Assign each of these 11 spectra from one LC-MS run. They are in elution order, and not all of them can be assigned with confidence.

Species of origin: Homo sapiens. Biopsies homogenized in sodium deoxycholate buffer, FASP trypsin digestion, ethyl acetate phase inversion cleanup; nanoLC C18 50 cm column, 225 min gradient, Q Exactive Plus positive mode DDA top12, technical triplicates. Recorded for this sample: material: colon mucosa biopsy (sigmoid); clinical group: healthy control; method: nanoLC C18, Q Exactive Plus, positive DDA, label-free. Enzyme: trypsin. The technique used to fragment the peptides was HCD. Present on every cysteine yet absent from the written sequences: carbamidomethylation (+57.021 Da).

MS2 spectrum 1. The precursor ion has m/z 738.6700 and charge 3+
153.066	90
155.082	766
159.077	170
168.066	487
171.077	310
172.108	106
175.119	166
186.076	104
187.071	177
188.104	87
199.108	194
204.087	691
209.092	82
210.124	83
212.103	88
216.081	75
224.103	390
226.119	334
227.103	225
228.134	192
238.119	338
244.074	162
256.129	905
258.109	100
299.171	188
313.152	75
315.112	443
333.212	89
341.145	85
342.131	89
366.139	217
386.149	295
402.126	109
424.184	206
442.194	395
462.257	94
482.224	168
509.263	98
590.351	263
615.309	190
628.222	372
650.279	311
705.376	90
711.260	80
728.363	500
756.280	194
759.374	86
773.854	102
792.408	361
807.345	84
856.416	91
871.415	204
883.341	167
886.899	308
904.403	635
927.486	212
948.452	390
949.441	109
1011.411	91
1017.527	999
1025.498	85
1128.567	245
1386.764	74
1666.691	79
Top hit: ADPGTPEN(+0.98)GNDQPQSDKESVK
Match confidence: 75%
Could also be: ADPGTPENGN(+0.98)DQPQSDKESVK [15%]; ADPGTPENGNDQ(+0.98)PQSDKESVK [5%]
Positional isomers that this scan does not fully resolve.
Annotated peaks for the first candidate: a2 at 159.077, b2 at 187.071, a3 at 256.129, a4 at 313.152, y3 at 333.212, b4 at 341.145, int(PEN(+0.98)) at 342.131, int(N(+0.98)GND) at 402.126, b5-H2O at 424.184, b5 at 442.194, y4 at 462.257, int(PGTPE) at 482.224, y9++ at 509.263, y5 at 590.351, int(PEN(+0.98)GND) at 628.222, b7-H2O at 650.279, y6 at 705.376, y14++ at 773.854, y7 at 792.408, y16++ at 886.899, y9 at 1017.527

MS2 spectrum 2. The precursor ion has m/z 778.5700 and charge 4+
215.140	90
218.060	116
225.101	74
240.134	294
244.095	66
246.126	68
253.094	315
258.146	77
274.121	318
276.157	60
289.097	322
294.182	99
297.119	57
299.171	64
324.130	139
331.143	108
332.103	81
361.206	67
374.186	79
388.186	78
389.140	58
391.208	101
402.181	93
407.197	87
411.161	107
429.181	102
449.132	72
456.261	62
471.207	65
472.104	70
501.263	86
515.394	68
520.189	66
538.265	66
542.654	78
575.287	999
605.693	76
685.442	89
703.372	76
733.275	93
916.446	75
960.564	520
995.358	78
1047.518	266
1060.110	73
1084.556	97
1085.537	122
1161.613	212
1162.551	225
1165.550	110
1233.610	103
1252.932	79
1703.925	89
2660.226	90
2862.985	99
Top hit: LCGACGNFDGDQTN(+0.98)DWHDSQEKPAMEK
Match confidence: 45%
Could also be: LCGACGNFDGDQ(+0.98)TNDWHDSQEKPAMEK [25%]; LCGACGNFDGDQTNDWHDSQEKPAMEK isolated at M+1 [15%]; something unlisted [15%]
Annotated peaks for the first candidate: a2 at 246.126, y2-H2O at 258.146, b2 at 274.121, y2 at 276.157, int(CGA) at 289.097, b3 at 331.143, int(CGN) at 332.103, a4 at 374.186, y10+++ at 388.186, b4 at 402.181, y3 at 407.197, int(PAME) at 429.181, y5 at 575.287, y6 at 703.372, b7 at 733.275, b9 at 995.358, y9 at 1047.518, y10 at 1162.551

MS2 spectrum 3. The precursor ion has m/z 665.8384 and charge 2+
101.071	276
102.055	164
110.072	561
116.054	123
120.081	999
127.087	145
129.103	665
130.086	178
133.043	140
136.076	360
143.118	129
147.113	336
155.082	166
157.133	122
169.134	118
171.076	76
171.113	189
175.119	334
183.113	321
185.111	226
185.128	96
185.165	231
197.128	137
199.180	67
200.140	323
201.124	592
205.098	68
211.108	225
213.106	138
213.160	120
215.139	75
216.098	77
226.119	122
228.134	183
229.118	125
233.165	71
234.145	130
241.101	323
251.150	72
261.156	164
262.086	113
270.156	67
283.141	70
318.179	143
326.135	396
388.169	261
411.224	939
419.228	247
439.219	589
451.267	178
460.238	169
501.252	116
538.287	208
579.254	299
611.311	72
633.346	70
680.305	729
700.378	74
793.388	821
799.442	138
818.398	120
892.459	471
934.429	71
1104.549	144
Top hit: (-17.03)-QVDIVITCTGNK
Match confidence: 99%
Annotated peaks: immonium Q at 101.071, y1-H2O at 129.103, y1-NH3 at 130.086, immonium C(cam) at 133.043, y1 at 147.113, a2 at 183.113, b2 at 211.108, y2 at 261.156, y3 at 318.179, b3 at 326.135, a4 at 411.224, y4 at 419.228, b4 at 439.219, b5 at 538.287, y5 at 579.254, y6 at 680.305, y7 at 793.388, y8 at 892.459

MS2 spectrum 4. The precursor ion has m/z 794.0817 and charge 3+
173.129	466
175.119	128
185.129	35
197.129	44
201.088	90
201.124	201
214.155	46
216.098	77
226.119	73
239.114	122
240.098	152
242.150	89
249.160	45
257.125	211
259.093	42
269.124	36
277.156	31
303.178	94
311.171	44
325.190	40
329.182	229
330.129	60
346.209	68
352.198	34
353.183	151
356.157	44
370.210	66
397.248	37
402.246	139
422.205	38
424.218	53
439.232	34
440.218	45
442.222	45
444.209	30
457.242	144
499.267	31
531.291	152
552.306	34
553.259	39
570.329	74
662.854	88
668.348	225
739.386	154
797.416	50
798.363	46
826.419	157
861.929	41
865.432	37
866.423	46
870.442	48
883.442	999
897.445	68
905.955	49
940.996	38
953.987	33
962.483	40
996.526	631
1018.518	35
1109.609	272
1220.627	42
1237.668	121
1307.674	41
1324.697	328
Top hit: SLQQLAEER(+0.98)SQLLGSAHEVQR
Match confidence: 98%
Annotated peaks: a2 at 173.129, y1 at 175.119, int(LA) at 185.129, int(AE) at 201.088, b2 at 201.124, int(LQ-CO) at 214.155, int(SQ) at 216.098, int(LQ) at 242.150, int(QQ) at 257.125, int(EE) at 259.093, y2 at 303.178, b3-H2O at 311.171, b3 at 329.182, int(AEE) at 330.129, int(LQQ) at 370.210, y3 at 402.246, b4-H2O at 439.232, b4-NH3 at 440.218, y8++ at 442.222, b4 at 457.242, y4 at 531.291, b5 at 570.329, y12++ at 662.854, y5 at 668.348, y6 at 739.386, y7 at 826.419, y15-NH3++ at 861.929, y8-H2O at 865.432, y15++ at 870.442, y8 at 883.442, y16-NH3++ at 897.445, y16++ at 905.955, y17-NH3++ at 953.987, y9 at 996.526, y10 at 1109.609, y11 at 1237.668, y12-NH3 at 1307.674, y12 at 1324.697

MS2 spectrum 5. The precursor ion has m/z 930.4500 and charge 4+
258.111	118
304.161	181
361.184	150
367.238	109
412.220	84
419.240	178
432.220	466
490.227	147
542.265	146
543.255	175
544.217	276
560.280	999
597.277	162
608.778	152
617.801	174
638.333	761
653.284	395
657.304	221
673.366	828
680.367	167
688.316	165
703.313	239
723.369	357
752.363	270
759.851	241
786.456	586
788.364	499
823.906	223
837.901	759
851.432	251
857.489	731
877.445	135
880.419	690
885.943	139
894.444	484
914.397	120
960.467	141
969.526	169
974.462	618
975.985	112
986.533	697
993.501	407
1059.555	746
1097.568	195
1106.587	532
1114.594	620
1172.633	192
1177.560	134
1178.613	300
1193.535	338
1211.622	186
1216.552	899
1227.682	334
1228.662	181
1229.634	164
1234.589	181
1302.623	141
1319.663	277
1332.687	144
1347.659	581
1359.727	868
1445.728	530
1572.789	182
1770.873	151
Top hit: KAPDAGGCLHADPDLGVLCPTGCQLQEALLQQER isolated at M+1
Match confidence: 90%
Annotated peaks: int(QE) at 258.111, y2 at 304.161, b4 at 412.220, y3 at 432.220, y4-H2O at 542.265, y4-NH3 at 543.255, int(PTGCQ) at 544.217, y4 at 560.280, b12++ at 597.277, int(PTGCQL) at 657.304, y5 at 673.366, b14++ at 703.313, b15++ at 759.851, y6 at 786.456, b16++ at 788.364, b17++ at 837.901, y7 at 857.489, y15-NH3++ at 877.445, y32++++ at 880.419, y15++ at 885.943, b18++ at 894.444, b19++ at 974.462, y8 at 986.533, y9-NH3 at 1097.568, y9 at 1114.594, b12 at 1193.535, y10 at 1227.682, b25++ at 1302.623, y24-NH3++ at 1347.659, y13 at 1572.789, y15 at 1770.873

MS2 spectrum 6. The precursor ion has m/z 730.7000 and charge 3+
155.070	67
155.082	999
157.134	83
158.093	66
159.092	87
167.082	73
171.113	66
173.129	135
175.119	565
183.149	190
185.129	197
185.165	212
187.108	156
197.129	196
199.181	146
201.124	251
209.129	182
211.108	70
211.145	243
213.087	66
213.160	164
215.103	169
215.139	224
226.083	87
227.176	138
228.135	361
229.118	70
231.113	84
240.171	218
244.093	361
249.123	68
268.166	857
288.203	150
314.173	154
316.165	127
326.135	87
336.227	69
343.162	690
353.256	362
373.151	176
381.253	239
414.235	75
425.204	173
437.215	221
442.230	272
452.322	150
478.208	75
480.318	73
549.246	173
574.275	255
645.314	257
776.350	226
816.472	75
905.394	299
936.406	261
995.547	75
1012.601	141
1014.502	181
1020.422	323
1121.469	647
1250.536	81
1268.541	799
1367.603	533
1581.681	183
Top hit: GPLLVQDVVFTDEMAHFDR isolated at M+1
Match confidence: 90%
Annotated peaks: b2 at 155.082, y1-NH3 at 158.093, y1 at 175.119, int(PL-CO) at 183.149, int(LV-CO) at 185.165, int(DV-CO) at 187.108, int(LL-CO) at 199.181, int(PL) at 211.145, int(LV) at 213.160, int(DV) at 215.103, int(LL) at 227.176, int(VQ) at 228.135, int(FT-H2O) at 231.113, a3 at 240.171, int(QD) at 244.093, int(FT) at 249.123, b3 at 268.166, int(DVV) at 314.173, int(VQD) at 343.162, a4 at 353.256, b4 at 381.253, y3 at 437.215, int(VQDV) at 442.230, a5 at 452.322, b5 at 480.318, y4 at 574.275, y5 at 645.314, y6 at 776.350, y7 at 905.394, y8 at 1020.422, y9 at 1121.469, y10-H2O at 1250.536, y10 at 1268.541, y11 at 1367.603

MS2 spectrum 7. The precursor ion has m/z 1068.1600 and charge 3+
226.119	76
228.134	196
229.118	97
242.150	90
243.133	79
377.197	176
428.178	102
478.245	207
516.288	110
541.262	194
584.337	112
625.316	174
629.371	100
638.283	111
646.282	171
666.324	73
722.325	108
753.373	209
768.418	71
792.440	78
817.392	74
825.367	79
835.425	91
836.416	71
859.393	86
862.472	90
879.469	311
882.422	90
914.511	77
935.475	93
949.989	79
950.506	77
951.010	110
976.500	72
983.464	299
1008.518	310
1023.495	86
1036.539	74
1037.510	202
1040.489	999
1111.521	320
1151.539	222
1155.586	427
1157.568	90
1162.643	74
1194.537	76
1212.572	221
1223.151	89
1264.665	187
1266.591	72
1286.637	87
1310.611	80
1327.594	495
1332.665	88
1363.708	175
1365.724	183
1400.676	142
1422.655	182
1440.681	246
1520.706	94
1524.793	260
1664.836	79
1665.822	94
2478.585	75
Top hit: KQVEVDCQQCMLEILDTAGTEQFTAMR isolated at M+1
Match confidence: 60%
Could also be: KQVEVDCQQ(+0.98)CMLEILDTAGTEQFTAMR [15%]; KQVEVDCQ(+0.98)QCMLEILDTAGTEQFTAMR [10%]
Annotated peaks for the first candidate: int(QV) at 228.134, int(VE) at 229.118, int(LE) at 243.133, y3 at 377.197, y4 at 478.245, b5 at 584.337, y5 at 625.316, b10++ at 638.283, y6 at 753.373, b7 at 859.393, y7 at 882.422, y8 at 983.464, y9 at 1040.489, y10 at 1111.521, b20-H2O++ at 1151.539, y11 at 1212.572, y12 at 1327.594, y13-H2O at 1422.655, y13 at 1440.681

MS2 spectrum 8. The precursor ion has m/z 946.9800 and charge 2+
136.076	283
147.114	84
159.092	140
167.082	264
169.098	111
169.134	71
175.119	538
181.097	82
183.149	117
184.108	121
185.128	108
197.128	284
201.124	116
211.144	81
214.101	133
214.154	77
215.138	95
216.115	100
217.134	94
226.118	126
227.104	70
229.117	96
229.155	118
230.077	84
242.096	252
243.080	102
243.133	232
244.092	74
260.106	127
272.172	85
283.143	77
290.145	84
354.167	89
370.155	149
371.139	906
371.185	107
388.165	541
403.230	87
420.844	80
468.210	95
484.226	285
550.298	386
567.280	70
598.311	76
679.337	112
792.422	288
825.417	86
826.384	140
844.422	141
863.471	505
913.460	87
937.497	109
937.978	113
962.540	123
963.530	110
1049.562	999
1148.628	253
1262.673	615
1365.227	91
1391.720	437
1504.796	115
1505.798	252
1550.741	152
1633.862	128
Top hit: QMQLENVSVALEFLDR isolated at M+1
Match confidence: 90%
Annotated peaks: y1 at 175.119, int(AL) at 185.128, int(LD-CO) at 201.124, int(LE-CO) at 215.138, int(LD) at 229.117, b2-H2O at 242.096, b2-NH3 at 243.080, int(LE) at 243.133, int(EN) at 244.092, b2 at 260.106, y2 at 290.145, b3-H2O at 370.155, b3-NH3 at 371.139, b3 at 388.165, y3 at 403.230, b4-NH3 at 484.226, y4 at 550.298, y5 at 679.337, y6 at 792.422, b7-NH3 at 826.384, y7 at 863.471, parent-NH3++ at 937.978, y8 at 962.540, y9 at 1049.562, y10 at 1148.628, y11 at 1262.673, y12 at 1391.720, y13 at 1504.796, y13 isotope at 1505.798

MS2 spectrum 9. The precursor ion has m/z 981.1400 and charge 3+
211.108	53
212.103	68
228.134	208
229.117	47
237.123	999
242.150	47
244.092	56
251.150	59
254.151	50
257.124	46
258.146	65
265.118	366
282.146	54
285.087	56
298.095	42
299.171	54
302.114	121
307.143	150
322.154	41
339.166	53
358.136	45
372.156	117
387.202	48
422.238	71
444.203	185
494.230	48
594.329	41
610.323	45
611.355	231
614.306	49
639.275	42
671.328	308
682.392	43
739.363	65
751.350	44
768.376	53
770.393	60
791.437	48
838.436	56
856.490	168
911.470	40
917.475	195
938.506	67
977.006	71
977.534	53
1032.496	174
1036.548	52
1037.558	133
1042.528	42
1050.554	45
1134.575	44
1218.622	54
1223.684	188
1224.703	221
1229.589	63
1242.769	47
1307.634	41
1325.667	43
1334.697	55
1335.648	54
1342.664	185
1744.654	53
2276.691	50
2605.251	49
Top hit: TYWDFEFPRPFLPNVDFVGGLHCK
Match confidence: 90%
Annotated peaks: int(PN) at 212.103, int(GGL) at 228.134, a2 at 237.123, int(LH) at 251.150, b2 at 265.118, int(HC) at 298.095, int(WD) at 302.114, y2 at 307.143, y3 at 444.203, y5 at 614.306, y6 at 671.328, y7 at 770.393, y8 at 917.475, y17++ at 977.006, y9 at 1032.496, y18++ at 1050.554, y12 at 1342.664

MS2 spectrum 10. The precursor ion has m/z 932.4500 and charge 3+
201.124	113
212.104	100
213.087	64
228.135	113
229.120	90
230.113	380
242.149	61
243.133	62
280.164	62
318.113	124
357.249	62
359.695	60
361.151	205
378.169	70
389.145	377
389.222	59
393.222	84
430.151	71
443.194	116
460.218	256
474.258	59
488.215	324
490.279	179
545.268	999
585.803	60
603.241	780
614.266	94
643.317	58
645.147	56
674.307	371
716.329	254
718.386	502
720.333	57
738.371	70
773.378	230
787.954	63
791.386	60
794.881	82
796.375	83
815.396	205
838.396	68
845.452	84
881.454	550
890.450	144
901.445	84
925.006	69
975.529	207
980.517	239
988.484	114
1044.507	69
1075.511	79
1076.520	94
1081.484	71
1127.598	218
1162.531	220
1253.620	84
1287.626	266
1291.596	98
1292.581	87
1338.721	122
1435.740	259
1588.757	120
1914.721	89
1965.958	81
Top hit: Q(+0.98)NYVDLVSSLSPSLESSSQVEPGTDR
Match confidence: 70%
Could also be: QN(+0.98)YVDLVSSLSPSLESSSQVEPGTDR [10%]; QNYVDLVSSLSPSLESSSQVEPGTDR isolated at M+1 [10%]
Annotated peaks for the first candidate: int(SL) at 201.124, int(QV) at 228.135, int(DL) at 229.120, int(YVD) at 378.169, b3-H2O at 389.145, b4-H2O at 488.215, y5 at 545.268, b5-H2O at 603.241, y6 at 674.307, b6-H2O at 716.329, y7 at 773.378, y15++ at 794.881, b7-H2O at 815.396, y16++ at 838.396, y8 at 901.445, y9 at 988.484, y10 at 1075.511, y10 isotope at 1076.520, y11 at 1162.531, b12-NH3 at 1287.626, y12 at 1291.596, y15 at 1588.757

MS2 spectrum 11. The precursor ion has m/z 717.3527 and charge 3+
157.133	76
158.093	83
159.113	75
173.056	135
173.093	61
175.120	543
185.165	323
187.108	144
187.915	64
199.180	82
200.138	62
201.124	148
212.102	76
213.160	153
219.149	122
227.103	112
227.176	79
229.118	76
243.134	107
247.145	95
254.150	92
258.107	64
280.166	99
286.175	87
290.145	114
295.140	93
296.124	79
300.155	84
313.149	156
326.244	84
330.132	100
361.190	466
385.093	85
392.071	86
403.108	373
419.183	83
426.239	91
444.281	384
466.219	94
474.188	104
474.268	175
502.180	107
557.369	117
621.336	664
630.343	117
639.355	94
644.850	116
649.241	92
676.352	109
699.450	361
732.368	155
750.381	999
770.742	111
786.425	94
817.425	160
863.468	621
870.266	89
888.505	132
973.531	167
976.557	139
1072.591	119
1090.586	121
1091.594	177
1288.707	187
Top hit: GDDDVFVNPTNLLEFLADR
Match confidence: 99%
Annotated peaks: y1-NH3 at 158.093, b2 at 173.056, y1 at 175.120, int(LL-CO) at 199.180, int(NP) at 212.102, int(VF-CO) at 219.149, int(LL) at 227.176, int(LE) at 243.134, int(VF) at 247.145, y2 at 290.145, int(NPT-H2O) at 295.140, int(LAD) at 300.155, int(NPT) at 313.149, int(DDV) at 330.132, int(FVN) at 361.190, b4-H2O at 385.093, b4 at 403.108, int(PTNL) at 426.239, y4 at 474.268, b5 at 502.180, y5 at 621.336, y11++ at 644.850, b6 at 649.241, y6-H2O at 732.368, y6 at 750.381, y7 at 863.468, y8 at 976.557, y9-H2O at 1072.591, y9 at 1090.586, y11 at 1288.707